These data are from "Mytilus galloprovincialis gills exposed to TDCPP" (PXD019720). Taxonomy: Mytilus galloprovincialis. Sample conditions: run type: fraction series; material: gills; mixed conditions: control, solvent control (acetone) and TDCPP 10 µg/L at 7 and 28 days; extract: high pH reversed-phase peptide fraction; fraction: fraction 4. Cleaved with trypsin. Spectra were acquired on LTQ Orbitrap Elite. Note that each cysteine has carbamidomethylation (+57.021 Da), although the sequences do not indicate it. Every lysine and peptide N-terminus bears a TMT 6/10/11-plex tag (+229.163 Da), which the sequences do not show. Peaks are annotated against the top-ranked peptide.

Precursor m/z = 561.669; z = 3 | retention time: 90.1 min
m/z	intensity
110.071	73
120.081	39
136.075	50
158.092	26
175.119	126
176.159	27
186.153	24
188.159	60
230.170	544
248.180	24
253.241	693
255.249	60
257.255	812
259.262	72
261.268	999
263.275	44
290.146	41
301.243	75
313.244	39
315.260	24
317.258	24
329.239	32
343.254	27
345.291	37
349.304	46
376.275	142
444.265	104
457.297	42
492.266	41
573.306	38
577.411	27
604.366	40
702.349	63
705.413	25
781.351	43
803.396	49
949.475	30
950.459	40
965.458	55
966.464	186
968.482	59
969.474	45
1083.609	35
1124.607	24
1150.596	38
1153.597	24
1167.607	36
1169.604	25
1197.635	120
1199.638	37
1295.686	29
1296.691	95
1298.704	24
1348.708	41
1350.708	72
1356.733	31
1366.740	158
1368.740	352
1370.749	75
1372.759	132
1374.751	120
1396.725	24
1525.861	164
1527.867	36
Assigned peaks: y1 (376.275); b1 (329.239); b2 (444.265); b3 (573.306); b4 (702.349); b5 (803.396); b6 (950.459); a1 (301.243); F immonium (120.081); whole tag (230.170)
Sequences that fit:
1. VDEETFKK (90%)
Molecular formula: C68[13C]12H130N13[15N]3O22 | Calculated mass: 1681.9859 Da | Intensity explained: 17% | Bond coverage: 7 of 7 | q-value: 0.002 | Measured neutral mass: 1681.985 Da | Order not shown by the fragments: none